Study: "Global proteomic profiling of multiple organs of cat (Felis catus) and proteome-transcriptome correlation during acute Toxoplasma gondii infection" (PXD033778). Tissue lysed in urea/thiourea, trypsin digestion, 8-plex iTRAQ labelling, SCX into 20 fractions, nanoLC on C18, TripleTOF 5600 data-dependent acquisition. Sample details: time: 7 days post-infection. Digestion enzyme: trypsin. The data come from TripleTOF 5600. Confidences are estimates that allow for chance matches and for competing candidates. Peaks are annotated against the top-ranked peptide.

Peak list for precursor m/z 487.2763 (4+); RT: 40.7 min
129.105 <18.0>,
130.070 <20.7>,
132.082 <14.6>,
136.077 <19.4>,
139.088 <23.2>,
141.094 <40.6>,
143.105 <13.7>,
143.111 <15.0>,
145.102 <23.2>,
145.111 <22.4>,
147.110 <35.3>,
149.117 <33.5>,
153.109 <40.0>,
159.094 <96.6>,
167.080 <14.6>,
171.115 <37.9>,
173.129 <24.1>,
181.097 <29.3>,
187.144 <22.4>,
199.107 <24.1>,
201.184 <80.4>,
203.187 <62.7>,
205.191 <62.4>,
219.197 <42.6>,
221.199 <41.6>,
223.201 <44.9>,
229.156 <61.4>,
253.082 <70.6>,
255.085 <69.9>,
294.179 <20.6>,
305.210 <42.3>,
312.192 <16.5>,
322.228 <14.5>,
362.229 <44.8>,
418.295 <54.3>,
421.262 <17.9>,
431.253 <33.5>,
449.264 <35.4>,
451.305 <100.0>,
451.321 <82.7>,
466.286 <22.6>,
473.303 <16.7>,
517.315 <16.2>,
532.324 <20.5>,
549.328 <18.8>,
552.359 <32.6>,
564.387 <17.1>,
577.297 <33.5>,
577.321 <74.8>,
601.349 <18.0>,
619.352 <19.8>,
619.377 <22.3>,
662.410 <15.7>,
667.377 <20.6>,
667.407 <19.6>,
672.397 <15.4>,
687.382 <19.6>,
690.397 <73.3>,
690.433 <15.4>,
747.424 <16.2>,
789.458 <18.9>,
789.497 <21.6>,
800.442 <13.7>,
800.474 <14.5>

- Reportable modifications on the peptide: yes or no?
  Yes, record an iTRAQ 8-plex tag on the N-terminus and an iTRAQ 8-plex tag on K12.

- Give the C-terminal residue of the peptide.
  Lysine, i.e. K.

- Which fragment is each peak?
  451.321 (y1) | 552.359 (y2) | 362.229 (b1) | 449.264 (b2) | 577.321 (b3) | 690.397 (b4) | 431.253 (b2-H2O) | 672.397 (b4-H2O) | 421.262 (a2) | 549.328 (a3) | 662.410 (a4) | 305.210 (tag ion)

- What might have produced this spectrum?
  (itraq8)-GSQLPTIMDFTK(itraq8) (prob. 0.98)

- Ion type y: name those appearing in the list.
  y1 and y2.

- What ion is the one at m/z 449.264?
  m/z 449.264 is identified as b2, representing the first 2 residues (GS), charge 1+.